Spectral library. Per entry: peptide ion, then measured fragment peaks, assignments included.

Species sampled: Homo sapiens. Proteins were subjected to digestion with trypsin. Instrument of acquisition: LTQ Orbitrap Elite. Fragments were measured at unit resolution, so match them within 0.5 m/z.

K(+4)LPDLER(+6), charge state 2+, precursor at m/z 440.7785
781.4 = 1; 749.5 = 2 y6+ iso1; 748.5 = 8 y6+; 691.7 = 1; 680.4 = 3
668.4 = 4; 667.5 = 3; 666.5 = 3; 654.3 = 3; 636.3 = 6 y5+ iso1
635.4 = 41 y5+; 634.4 = 3; 627.1 = 3; 604.3 = 3; 603.3 = 15
569.4 = 4; 560.2 = 2; 553.2 = 2; 552.5 = 4; 547.0 = 2
546.2 = 2; 538.2 = 4 y4+; 507.4 = 2; 484.1 = 4; 434.0 = 8
431.7 = 100 precursor-H2O++; 430.5 = 7; 428.6 = 12; 425.4 = 6; 423.2 = 14 y3+
422.3 = 12; 401.5 = 9; 376.2 = 5; 374.7 = 5 y6++; 334.6 = 3
318.1 = 3 y5++; 311.2 = 2; 302.2 = 2; 294.2 = 2; 283.1 = 2
278.2 = 13; 261.1 = 2; 249.1 = 1; 248.2 = 1; 246.2 = 6 b2+
245.2 = 1; 233.1 = 2; 229.1 = 2 b2-NH3+; 228.2 = 1; 227.2 = 1
213.2 = 2; 201.1 = 4; 200.2 = 1; 199.1 = 2; 185.1 = 2
181.1 = 5 y1+; 173.1 = 1; 151.2 = 1; 133.1 = 5
Confidence: 98%